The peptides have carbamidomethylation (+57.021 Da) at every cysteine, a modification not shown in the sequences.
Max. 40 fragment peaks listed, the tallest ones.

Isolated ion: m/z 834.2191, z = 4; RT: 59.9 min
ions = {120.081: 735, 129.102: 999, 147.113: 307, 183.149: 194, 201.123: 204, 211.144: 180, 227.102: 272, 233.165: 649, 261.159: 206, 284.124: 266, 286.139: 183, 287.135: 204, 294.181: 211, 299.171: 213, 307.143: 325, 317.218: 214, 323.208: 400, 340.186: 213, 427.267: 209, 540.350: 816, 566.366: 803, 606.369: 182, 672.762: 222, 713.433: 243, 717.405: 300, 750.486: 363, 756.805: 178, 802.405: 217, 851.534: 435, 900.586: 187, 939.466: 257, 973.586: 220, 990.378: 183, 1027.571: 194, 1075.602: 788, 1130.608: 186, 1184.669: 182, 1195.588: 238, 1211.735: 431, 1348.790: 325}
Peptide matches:
#1 KQGLLPLTFADPADYNKIHPVDKLTIQGLK: very likely, 90%
PTMs: none
Theoretical neutral mass: 3332.8496 Da
Explained intensity: 56%
Ion assignments:
- 120.081: b2-H2O 2+
- 129.102: y1-H2O
- 147.113: y1
- 183.149: internal LP-CO
- 211.144: internal LP
- 284.124: internal ADP
- 299.171: internal QGL
- 317.218: y3
- 427.267: b4
- 540.350: b5
- 606.369: y11 2+
- 717.405: y19 3+
- 750.486: b7
- 851.534: b8
- 900.586: y8
- 1075.602: y19 2+
- 1184.669: b11
- 1211.735: y11
- 1348.790: y12

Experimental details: Sample organism: Homo sapiens. Sample conditions: clinical group: histologically normal; time: fetal; material: ovary; extract: basic reversed-phase peptide fractionation; method: basic reversed-phase fractionation, LTQ Orbitrap Elite; fraction: 02. Cleavage enzyme: trypsin. These are HCD spectra.